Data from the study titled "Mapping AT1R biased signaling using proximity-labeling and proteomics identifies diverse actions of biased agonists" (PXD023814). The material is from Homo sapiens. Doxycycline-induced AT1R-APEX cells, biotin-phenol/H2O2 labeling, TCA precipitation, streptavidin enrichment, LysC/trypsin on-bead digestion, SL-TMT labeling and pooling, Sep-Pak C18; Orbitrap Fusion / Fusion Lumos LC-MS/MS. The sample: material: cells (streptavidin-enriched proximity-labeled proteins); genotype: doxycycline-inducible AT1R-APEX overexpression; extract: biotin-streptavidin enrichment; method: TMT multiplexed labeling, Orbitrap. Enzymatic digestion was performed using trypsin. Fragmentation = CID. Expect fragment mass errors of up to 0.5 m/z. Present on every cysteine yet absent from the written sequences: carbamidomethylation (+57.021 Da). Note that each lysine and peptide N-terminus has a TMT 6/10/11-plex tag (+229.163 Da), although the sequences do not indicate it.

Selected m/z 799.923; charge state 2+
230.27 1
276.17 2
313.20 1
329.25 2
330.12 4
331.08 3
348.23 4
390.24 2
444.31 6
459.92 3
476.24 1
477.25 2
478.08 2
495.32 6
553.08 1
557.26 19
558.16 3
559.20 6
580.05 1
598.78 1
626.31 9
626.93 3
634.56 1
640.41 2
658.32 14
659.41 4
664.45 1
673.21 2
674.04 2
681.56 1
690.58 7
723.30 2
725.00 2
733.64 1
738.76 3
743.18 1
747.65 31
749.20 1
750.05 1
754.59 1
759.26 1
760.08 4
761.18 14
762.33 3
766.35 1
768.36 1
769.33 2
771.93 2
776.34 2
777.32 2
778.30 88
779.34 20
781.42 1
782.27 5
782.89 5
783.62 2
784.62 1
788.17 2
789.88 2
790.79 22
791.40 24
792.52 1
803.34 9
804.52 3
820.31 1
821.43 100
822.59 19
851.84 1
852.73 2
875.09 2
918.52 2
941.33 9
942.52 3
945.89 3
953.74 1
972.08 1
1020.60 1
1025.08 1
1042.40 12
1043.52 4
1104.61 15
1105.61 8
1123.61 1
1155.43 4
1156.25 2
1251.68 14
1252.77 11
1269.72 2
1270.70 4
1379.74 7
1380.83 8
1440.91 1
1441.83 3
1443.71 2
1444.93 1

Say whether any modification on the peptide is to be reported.
The answer is no.

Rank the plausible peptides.
TIITYPWFQNS - confident

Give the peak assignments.
y3 348.23, y4 495.32, y6 778.30, y7 941.33, y8 1042.40, y9 1155.43, b2 444.31, b3 557.26, b4 658.32, b5 821.43, b7 1104.61, b8 1251.68, b9 1379.74, y3-H2O 330.12, y4-H2O 477.25, y6-NH3 761.18, b5-H2O 803.34, parent-H2O++ 790.79, b3 isotope 558.16, b4 isotope 659.41, y6-NH3 isotope 762.33, y6 isotope 779.34, b5-H2O isotope 804.52, b5 isotope 822.59, y7 isotope 942.52, y8 isotope 1043.52, b7 isotope 1105.61, y9 isotope 1156.25, b8 isotope 1252.77